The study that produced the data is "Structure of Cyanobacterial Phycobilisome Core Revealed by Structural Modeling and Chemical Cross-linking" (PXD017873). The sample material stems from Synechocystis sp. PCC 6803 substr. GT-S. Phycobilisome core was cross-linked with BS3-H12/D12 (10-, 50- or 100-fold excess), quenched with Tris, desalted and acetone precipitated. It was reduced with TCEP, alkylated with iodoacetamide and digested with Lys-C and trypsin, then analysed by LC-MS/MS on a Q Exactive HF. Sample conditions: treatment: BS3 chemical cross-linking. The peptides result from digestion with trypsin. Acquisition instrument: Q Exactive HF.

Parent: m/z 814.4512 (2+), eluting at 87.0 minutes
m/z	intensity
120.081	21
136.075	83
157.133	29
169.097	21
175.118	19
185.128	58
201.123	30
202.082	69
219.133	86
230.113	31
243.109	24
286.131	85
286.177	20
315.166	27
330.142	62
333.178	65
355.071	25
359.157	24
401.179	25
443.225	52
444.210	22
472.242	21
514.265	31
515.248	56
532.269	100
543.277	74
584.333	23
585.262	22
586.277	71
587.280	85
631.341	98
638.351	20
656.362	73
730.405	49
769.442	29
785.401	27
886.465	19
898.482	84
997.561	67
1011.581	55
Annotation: 219.13 [y2 +SL], 333.18 [y3 +N], 532.27 [y6 +AGA], 631.34 [y7 +V], 730.41 [y8 +V], 185.13 [b2 +AI], 286.18 [b3 +T], 543.28 [b5 +QE], 656.36 [b6 +L], 769.44 [b7 +L], 898.48 [b8 +E], 997.56 [b9 +V], 201.12 [y2-H2O], 315.17 [y3-H2O], 443.23 [y5-H2O], 444.21 [y5-NH3], 514.27 [y6-H2O], 515.25 [y6-NH3], 638.35 [b6-H2O], 157.13 [a2], 202.08 [int NS], 230.11 [int TQ], 243.11 [int GAN], 330.14 [int GANS], 359.16 [int TQE], 472.24 [int ITQE]
Rank 1: AITQELLEVVAGANSL (high, 99%)
Mods: none; Formula: C71H122N18O25; Theoretical neutral mass: 1626.8829 Da; Share of listed intensity explained: 69%; Protein: ATP synthase gamma chain (atpG, P17253); Order not shown by the fragments: A1-I2, Q4-E5, A11-A13, S15-L16